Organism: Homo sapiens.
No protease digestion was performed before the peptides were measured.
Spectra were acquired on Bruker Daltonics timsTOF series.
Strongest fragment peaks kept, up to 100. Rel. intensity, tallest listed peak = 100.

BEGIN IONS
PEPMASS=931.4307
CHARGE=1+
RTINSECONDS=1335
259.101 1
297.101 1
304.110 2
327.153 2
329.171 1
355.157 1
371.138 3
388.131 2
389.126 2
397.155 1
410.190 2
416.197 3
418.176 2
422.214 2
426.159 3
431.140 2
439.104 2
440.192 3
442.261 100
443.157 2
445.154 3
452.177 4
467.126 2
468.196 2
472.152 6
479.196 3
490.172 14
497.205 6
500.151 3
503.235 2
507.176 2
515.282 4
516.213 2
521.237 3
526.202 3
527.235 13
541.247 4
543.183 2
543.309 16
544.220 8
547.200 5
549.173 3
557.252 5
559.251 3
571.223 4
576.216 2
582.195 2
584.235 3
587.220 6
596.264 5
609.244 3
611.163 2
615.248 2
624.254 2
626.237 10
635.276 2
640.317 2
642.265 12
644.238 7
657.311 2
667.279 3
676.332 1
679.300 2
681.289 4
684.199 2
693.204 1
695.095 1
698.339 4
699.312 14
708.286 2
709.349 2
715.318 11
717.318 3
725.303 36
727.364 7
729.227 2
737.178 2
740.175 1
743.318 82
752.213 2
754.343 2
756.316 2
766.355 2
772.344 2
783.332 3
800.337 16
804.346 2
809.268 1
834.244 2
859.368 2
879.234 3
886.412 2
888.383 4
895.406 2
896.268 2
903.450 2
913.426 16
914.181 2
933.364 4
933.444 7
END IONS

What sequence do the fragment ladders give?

The precursor at m/z 931.4307, charge 1+, has a neutral mass of 930.423 Da.

The b series is read from the N-terminus and starts from a proton (1.007):
b? 389.126: +388.119 = an unresolved gap
b? 490.172: +101.046 = T
b? 587.220: +97.048 = P
b? 644.238: +57.018 = G
b? 743.318: +99.080 = V
b? 800.337: +57.019 = G
Last b -> MH+ - H2O (whole peptide): 113.08 = L/I

These steps get as far as [388.119]TPGVGL, leaving the gaps open. Leu and Ile weigh the same, so both are written L.

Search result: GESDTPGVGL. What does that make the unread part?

388.119: GESD, 388.123 by calculation
The whole peptide comes to 930.429 Da, against 930.423 measured.

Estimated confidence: 0.99
Peak identities:
ion	m/z
y(5)	442.261
b(8)	743.318
b(8)-H2O	725.303
y(6)	543.309
b(9)	800.337
parent-H2O	913.426
b(5)	490.172
a(8)	715.318
b(7)-H2O	626.237
b(7)	644.238
y(8)-H2O	727.364
b(6)	587.220
b(5)-H2O	472.152
internal SDT	304.110
b(4)	389.126
a(9)	772.344
y(7)-H2O	640.317